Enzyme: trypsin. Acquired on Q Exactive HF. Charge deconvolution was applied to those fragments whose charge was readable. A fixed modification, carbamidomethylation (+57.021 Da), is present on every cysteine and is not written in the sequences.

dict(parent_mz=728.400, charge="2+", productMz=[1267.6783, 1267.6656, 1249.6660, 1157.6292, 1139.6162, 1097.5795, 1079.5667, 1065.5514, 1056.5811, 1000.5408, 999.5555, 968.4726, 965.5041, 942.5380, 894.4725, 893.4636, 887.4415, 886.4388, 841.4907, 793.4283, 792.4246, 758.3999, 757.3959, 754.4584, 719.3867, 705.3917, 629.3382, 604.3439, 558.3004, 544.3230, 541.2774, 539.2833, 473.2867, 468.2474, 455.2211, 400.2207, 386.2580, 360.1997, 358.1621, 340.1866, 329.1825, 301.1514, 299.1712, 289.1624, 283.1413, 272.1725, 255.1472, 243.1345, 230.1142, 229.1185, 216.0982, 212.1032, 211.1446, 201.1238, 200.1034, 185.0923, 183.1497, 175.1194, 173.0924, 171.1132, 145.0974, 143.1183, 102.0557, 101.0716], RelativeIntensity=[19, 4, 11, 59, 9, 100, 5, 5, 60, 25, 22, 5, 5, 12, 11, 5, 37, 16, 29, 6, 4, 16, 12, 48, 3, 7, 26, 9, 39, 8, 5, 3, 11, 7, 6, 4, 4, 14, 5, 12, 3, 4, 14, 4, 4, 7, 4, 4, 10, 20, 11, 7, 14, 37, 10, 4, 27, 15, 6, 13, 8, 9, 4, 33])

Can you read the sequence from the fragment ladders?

The uncharged mass of the precursor at m/z 728.400 (2+) is 1454.785 Da.

Stepping through the y ions from the C-terminus, beginning from water plus a proton (19.018):
y1 175.1194: +156.1016 = R
y2 289.1624: +114.0430 = N
y3 360.1997: +71.0373 = A
y4 473.2867: +113.0870 = L/I
y5 544.3230: +71.0363 = A
y7 754.4584: +210.1354 = a gap consistent with L/I + P
y8 841.4907: +87.0323 = S
y9 942.5380: +101.0473 = T
y10 999.5555: +57.0175 = G
y11 1056.5811: +57.0256 = G
y12 1157.6292: +101.0481 = T
Subtract the last y ion from the whole peptide (MH+): 298.16 = a stretch of undetermined residues

b ions in order from the N-terminus, measured from a proton (1.007):
b2 171.1132: +170.1059 = a gap consistent with A + V, or G + L/I
b3 299.1712: +128.0580 = Q
b4 400.2207: +101.0495 = T

Putting the steps together: <gap 170.1059>QTGGTS<gap 210.1354>ALANR. This is not a full sequence. Mass does not tell L from I, so L stands for either.

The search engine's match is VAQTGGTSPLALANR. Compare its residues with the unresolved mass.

170.1059: VA, 170.106 by calculation
210.1354: PL, 210.137 by calculation
The peptide's calculated mass is 1454.784 Da.

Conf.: 99%
Ions assigned: {"1056.58": "y11", "1157.63": "y12", "754.46": "y7", "101.07": "immonium Q", "841.49": "y8", "999.56": "y10", "1267.68": "y13-H2O", "175.12": "y1", "299.17": "b3", "360.20": "y3", "171.11": "b2", "942.54": "y9", "473.29": "y4", "216.10": "internal TGG", "894.47": "b10-H2O", "1139.62": "y12-H2O", "143.12": "a2", "544.32": "y5", "1079.57": "b12-NH3", "965.50": "b11-H2O", "301.15": "internal AQT", "400.22": "b4", "283.14": "internal AQT-H2O", "289.16": "y2"}